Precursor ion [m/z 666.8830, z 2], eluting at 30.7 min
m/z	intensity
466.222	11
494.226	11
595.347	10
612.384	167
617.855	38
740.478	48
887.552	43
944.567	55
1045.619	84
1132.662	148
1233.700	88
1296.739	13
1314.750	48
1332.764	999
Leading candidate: VTSTGFKPIVQR (prob. 99%)
Modifications: none
Precursor mass error: -3.5 ppm
Explained intensity: 93%
Backbone bonds with an ion: 7 of 11
Organism: Flavobacterium johnsoniae
Neutral mass: 1331.751 Da
Specificity: one end was not made by the enzyme
Assignments: precursor 1332.764; y5 612.384; y10 1132.662; y11 1233.700; y9 1045.619; y8 944.567; y6 740.478; y7 887.552; y5-NH3 595.347

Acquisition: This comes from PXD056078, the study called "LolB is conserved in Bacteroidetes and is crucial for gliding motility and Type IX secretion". Sampled organism(s): Flavobacterium johnsoniae. Enzyme used for proteolysis: trypsin. Data acquired on timsTOF Pro.